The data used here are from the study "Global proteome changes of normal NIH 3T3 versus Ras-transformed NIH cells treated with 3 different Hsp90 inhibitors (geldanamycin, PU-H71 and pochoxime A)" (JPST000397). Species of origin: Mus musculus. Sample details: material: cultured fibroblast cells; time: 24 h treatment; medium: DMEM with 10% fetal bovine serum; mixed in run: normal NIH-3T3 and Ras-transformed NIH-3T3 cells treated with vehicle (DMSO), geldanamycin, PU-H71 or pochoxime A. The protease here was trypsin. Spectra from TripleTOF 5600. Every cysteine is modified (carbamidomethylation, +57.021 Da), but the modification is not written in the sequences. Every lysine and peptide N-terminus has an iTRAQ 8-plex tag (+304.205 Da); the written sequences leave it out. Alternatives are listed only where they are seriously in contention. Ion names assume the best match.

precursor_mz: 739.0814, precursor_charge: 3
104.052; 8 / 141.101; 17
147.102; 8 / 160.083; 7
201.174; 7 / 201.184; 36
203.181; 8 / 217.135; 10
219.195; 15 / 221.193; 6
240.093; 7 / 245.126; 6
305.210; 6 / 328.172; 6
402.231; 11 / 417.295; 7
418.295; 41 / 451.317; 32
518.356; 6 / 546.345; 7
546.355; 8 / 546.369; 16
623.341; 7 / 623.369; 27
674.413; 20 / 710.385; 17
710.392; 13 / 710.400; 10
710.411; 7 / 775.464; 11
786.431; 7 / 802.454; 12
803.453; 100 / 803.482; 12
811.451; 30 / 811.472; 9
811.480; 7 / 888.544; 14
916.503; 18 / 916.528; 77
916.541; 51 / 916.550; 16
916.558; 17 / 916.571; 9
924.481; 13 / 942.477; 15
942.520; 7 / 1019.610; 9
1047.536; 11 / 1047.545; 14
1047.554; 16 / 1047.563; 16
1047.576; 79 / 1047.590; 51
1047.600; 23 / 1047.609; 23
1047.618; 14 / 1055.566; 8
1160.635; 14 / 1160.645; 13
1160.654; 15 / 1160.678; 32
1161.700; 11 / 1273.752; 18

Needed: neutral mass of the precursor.
2214.222 Da, the result of (m/z minus 1.00728) times 3.

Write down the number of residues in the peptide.
14 residues.

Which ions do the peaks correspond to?
  803.453 b4+
  1047.576 b6+
  916.541 b5+
  418.295 b1+
  451.317 y1+
  811.451 y5+
  623.369 y3+
  674.413 b3+
  1273.752 b8+
  1160.654 b7+
  942.477 y6+
  888.544 a5+
  924.481 y6-H2O+
  775.464 a4+
  710.400 y4+
  104.052 immonium M
  546.355 b2+
  1055.566 y7+
  786.431 b4-NH3+
  305.210 tag ion
  518.356 a2+

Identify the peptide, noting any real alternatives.
LQQELMILMTSGDK (99%)

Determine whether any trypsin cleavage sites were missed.
No missed cleavages.

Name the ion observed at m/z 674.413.
The peak at m/z 674.413 is assigned to b3+, which represents the first 3 residues (LQQ), charge 1+.

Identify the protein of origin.
Ubiquitin-conjugating enzyme E2 C (Ube2c, Q9D1C1), residues 35 to 48.

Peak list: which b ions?
b1, b2, b3, b4, b5, b6, b7 and b8.